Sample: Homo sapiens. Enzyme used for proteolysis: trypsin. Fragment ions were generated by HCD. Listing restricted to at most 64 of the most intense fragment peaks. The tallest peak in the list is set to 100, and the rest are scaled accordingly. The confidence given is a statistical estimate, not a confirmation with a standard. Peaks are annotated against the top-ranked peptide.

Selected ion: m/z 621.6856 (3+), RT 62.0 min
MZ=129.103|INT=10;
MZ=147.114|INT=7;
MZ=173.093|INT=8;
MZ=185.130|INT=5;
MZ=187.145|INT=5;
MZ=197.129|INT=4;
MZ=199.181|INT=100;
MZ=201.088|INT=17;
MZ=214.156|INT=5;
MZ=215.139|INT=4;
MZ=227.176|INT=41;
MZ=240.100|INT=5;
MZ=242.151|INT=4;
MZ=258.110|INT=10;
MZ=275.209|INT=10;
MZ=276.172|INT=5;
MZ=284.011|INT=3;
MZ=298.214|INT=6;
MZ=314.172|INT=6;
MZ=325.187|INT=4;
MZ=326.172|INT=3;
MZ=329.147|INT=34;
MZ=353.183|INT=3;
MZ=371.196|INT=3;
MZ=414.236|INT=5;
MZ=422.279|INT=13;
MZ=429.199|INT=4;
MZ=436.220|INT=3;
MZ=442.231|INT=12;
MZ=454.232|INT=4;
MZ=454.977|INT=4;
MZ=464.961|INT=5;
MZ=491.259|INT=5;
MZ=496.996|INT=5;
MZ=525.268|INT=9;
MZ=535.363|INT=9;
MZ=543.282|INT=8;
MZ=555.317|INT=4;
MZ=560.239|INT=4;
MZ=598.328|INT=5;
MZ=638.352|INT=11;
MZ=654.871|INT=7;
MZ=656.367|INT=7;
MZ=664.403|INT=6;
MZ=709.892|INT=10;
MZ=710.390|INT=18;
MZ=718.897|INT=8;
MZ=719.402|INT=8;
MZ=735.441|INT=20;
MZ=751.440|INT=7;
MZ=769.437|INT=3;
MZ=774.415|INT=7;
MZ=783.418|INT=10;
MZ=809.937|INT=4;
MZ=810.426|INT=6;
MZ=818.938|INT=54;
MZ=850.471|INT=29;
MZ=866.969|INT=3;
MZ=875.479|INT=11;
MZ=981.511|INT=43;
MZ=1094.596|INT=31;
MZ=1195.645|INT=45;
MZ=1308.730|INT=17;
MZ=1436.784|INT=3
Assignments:
ion	m/z
y1	147.114
y2	275.209
y3	422.279
y4	535.363
y5	664.403
y6	735.441
y7	850.471
y8	981.511
y8++	491.259
y9	1094.596
y10	1195.645
y10++	598.328
y11	1308.730
y11++	654.871
y12	1436.784
y12++	718.897
y13++	783.418
y14++	818.938
y15++	875.479
b2	227.176
b3	298.214
b5	555.317
y1-H2O	129.103
y12-H2O++	709.892
y12-NH3++	710.390
y13-H2O++	774.415
y14-H2O++	809.937
y14-NH3++	810.426
y15-NH3++	866.969
b7-H2O	751.440
a2	199.181
int. AE-CO	173.093
int. LA	185.130
int. LT-CO	187.145
int. LT-H2O	197.129
int. AE	201.088
int. QL-CO	214.156
int. LT	215.139
int. EQ-H2O	240.100
int. QL	242.151
int. EQ	258.110
int. FK	276.172
int. LAE	314.172
int. AEQ	329.147
int. EQL-H2O	353.183
int. EQL	371.196
int. DAEL	429.199
int. LAEQ	442.231
y12++ isotope	719.402
Proposed peptide: LLAEQLTLMDAELFKK - 99%
Mods: none
Molecular formula: C85H143N19O25S
Precursor error: +6.8 ppm
Bond coverage: 15 of 15
Species: Homo sapiens